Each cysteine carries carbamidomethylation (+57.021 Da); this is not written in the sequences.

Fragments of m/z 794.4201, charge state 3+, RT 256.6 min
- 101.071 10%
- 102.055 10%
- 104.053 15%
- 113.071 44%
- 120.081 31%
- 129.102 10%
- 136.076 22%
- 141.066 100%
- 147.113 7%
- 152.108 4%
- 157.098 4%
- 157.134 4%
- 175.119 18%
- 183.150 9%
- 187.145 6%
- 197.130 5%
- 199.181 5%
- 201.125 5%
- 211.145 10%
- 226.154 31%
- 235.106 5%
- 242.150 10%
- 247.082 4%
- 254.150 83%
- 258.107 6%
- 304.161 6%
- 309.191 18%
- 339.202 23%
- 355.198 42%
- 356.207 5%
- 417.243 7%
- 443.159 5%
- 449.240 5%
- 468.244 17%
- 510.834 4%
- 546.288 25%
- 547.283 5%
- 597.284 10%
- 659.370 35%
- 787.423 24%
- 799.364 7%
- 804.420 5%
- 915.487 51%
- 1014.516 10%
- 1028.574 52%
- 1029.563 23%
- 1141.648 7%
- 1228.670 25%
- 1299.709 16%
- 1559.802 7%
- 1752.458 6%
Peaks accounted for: y1+ +R = 175.119, y2+ +E = 304.161, y3+ +I = 417.243, y4+ +E = 546.288, y5+ +I = 659.370, y6+ +Q = 787.423, y7+ +Q = 915.487, y8+ +L = 1028.574, y9+ +L = 1141.648, y10+ +S = 1228.670, y11+ +A = 1299.709, y13+ +EM = 1559.802, b1+ +(carb)-P = 141.066, b2+ +L = 254.150, b3+ +T = 355.198, y7-H2O++ = 449.240, b7-H2O+ = 804.420, a1+ = 113.071, a2+ = 226.154, internal PL-CO = 183.150, internal SL = 201.125, internal PL = 211.145, internal LQ = 242.150, internal QE = 258.107, internal PLQ = 339.202, internal PLQE = 468.244, internal PLQEE = 597.284, immonium Q = 101.071, immonium E = 102.055, immonium M = 104.053
Best hit: (carb)-PLTPLQEEMASLLQQIEIER, 99%
PTMs: carbamylation on the N-terminus; Molecular formula: C103H173N27O35S; Monoisotopic mass: 2380.2308 Da; Species: Homo sapiens; Residues whose order the peaks leave open: P4-E7, E8-M9

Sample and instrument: The biological source of the sample is Homo sapiens. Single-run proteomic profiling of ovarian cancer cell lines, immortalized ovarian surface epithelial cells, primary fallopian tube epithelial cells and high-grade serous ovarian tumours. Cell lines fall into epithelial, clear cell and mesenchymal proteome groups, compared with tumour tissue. Sample details: material: cell line; strain: TOV112DR. Enzyme used for proteolysis: trypsin. Fragmentation by HCD.